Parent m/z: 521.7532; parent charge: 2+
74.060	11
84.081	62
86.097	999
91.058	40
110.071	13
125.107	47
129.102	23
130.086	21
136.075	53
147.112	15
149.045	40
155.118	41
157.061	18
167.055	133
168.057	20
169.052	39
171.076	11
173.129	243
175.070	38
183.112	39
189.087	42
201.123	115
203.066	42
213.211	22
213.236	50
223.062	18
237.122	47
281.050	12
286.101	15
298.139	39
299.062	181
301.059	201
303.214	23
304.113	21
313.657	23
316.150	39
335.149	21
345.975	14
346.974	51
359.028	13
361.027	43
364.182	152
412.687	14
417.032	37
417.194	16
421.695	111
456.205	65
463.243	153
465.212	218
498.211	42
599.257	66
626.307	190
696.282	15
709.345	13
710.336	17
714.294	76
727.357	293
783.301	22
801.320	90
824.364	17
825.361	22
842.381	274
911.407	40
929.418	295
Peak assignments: y1 +K = 147.112, y2 +R = 303.214, y3 +C[Carbamidomethyl] = 463.243, y4 +Y = 626.307, y4^2 = 313.657, y5 +T = 727.357, y5^2 = 364.182, y6 +D = 842.381, y6^2 = 421.695, y7 +S = 929.418, y7^2 = 465.212, b2 +LS = 201.123, b3 +D = 316.150, b4 +T = 417.194, y1-18 = 129.102, y1-17 = 130.086, y5-18 = 709.345, y5-17 = 710.336, y6-18 = 824.364, y6-17 = 825.361, y6-18^2 = 412.687, y7-18 = 911.407, y7-18^2 = 456.205, b2-18 = 183.112, b3-18 = 298.139, a2 = 173.129, SD-28 internal = 175.070, SD internal = 203.066, SDT-18 internal = 286.101, SDT internal = 304.113, immonium T = 74.060, immonium K-17 = 84.081, immonium L/I = 86.097, immonium Y = 136.075
Peptide: LSDTYC[Carbamidomethyl]RK (prob. 99%)
Calculated mass: 1041.4913 Da; Intensity explained: 72%; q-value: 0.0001; Protein: Reelin (DPMN_004902, A0A9D4RW06); Position in protein: 1004-1011; Organism: Dreissena polymorpha; Precursor neutral mass: 1041.492 Da; Order not fixed by the main ion series: none

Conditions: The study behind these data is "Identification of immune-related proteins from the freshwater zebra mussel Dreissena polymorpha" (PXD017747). Origin (species): Dreissena polymorpha. The proteins underwent trypsin digestion. Mass spectrometer used: Q Exactive HF.